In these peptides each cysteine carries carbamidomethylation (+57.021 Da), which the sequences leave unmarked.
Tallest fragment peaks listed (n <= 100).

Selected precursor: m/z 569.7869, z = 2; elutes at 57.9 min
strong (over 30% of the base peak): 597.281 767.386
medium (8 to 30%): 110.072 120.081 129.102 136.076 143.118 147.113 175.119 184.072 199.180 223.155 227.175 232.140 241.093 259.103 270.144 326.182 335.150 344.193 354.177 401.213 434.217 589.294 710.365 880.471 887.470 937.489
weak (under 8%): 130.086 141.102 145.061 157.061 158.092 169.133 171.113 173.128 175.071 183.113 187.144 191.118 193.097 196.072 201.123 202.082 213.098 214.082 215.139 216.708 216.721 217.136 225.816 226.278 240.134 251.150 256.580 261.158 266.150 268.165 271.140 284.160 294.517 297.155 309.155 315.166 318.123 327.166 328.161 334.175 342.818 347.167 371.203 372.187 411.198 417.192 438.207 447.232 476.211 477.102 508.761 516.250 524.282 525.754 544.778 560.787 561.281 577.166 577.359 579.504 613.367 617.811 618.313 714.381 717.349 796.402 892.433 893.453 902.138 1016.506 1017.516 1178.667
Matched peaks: 136.076 = Imm-Y | 143.118 = int(GL-CO) | 145.061 = int(GS) | 158.092 = y1-NH3 | 171.113 = int(GL) | 175.119 = y1 | 184.072 = b3-H2O | 202.082 = b3 | 241.093 = b4-H2O | 259.103 = b4 | 315.166 = int(GSGL) | 318.123 = y2-NH3 | 334.175 = int(GLY) | 335.150 = y2 | 344.193 = a5 | 354.177 = b5-H2O | 372.187 = b5 | 411.198 = b6-H2O | 417.192 = y3-NH3 | 434.217 = y3 | 524.282 = b7-H2O | 560.787 = prec-H2O 2+ | 597.281 = y4 | 710.365 = y5 | 767.386 = y6 | 880.471 = y7 | 937.489 = y8
Putative peptide: GGSGLGLYVCR 0.99
Modified residues: only the fixed ones
Formula: C48H79N15O15S
Calculated mass: 1137.5601 Da
Mass error: -0.7 ppm
Bond coverage: 8 of 10
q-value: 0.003
Order taken from the database: G1-S3

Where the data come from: Derived from Phaffia rhodozyma. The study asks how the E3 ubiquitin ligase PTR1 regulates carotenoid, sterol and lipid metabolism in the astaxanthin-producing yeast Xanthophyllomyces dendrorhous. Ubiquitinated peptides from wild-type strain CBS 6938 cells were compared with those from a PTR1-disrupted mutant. The sample: strain: CBS 6938; material: cells; time: 12 h culture; extract: K-ε-GG ubiquitin remnant peptide enrichment. Proteins were proteolysed with trypsin. Fragmentation: HCD; instrument: Q Exactive HF-X.